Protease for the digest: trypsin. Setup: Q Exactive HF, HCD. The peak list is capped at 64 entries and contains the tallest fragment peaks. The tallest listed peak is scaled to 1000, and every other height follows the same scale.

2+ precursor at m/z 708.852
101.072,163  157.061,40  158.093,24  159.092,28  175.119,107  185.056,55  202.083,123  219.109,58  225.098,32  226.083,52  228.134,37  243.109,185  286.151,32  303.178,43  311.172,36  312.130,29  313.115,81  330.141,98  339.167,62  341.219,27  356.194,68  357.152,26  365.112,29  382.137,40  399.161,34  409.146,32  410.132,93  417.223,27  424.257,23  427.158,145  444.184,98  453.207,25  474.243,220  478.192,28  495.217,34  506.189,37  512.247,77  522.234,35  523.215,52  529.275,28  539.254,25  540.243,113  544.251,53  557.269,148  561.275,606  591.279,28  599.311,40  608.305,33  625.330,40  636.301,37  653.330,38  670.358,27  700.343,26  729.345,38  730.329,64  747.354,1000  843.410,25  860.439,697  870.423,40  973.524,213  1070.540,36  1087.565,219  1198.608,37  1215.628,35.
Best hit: SNQNLLWSGNQR (99%)
Mods: none
Calculated mass: 1415.6906 Da
Matched intensity: 84%
Backbone bonds with an ion: 10 of 11
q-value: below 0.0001
Observed mass: 1415.689 Da
Residues the ladder does not order: S1-N2
Assignments: 101.072 immonium Q; 158.093 y1-NH3; 159.092 immonium W; 175.119 y1; 185.056 b2-NH3; 202.083 b2; 228.134 int(NL); 243.109 int(NQ); 286.151 y2-NH3; 303.178 y2; 312.130 b3-H2O; 313.115 b3-NH3; 330.141 b3; 341.219 int(NLL); 356.194 int(QNL); 357.152 int(NQN); 417.223 y3; 427.158 b4-NH3; 444.184 b4; 474.243 y4; 529.275 a5; 539.254 b5-H2O; 540.243 b5-NH3; 544.251 y5-NH3; 557.269 b5; 561.275 y5; 599.311 y10-H2O++; 653.330 b6-NH3; 670.358 b6; 700.343 precursor-NH3++; 729.345 y6-H2O; 730.329 y6-NH3; 747.354 y6; 843.410 y7-NH3; 860.439 y7; 973.524 y8; 1070.540 y9-NH3; 1087.565 y9; 1198.608 y10-NH3; 1215.628 y10